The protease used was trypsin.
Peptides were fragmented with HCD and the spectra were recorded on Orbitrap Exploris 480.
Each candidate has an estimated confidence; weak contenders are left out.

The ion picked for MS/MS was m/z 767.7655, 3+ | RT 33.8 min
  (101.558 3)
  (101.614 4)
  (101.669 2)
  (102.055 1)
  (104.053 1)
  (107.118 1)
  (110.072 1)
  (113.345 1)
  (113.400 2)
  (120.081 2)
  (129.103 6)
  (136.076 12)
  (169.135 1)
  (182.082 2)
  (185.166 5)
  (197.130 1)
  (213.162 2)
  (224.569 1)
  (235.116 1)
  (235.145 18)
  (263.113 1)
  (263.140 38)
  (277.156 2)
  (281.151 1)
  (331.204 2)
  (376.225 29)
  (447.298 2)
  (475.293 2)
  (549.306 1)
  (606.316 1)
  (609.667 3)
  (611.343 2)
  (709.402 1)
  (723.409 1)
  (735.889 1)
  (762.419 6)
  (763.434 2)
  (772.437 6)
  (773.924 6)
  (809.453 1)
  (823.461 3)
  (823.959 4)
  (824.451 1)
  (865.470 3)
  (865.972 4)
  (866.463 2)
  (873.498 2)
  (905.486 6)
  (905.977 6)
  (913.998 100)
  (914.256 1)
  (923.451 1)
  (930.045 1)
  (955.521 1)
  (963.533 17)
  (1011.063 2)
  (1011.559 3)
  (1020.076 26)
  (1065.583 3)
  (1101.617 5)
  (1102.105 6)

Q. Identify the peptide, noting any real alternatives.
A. VYLVPGEGRIIINDRPVEVY
Posterior probability: 99%

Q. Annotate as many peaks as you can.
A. 102.055 imm E, 136.076 imm Y, 169.135 internal VP-28, 182.082 y_1, 185.166 internal LV-28, 197.130 internal VP, 213.162 internal LV, 235.145 a_2, 263.140 b_2, 277.156 internal YL, 281.151 y_2, 376.225 b_3, 447.298 a_4, 475.293 b_4, 606.316 y_5, 762.419 y_6, 763.434 y_13-18(2+), 772.437 y_13(2+), 865.470 y_15(2+), 865.972 y_15(2+) isotope, 905.486 y_16-17(2+), 913.998 y_16(2+), 963.533 y_17(2+), 1011.063 b_18(2+), 1011.559 y_18-17(2+), 1020.076 y_18(2+)

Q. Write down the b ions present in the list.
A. b2, b3, b4 and b18.

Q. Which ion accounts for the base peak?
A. The ion observed at m/z 913.998 is y_16(2+). It represents the last 16 residues (PGEGRIIINDRPVEVY), charge 2+.

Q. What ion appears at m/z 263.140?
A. m/z 263.140 is identified as b_2, representing the first 2 residues (VY), charge 1+.

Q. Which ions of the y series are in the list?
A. y1, y2, y5, y6, y13, y15, y16, y17 and y18.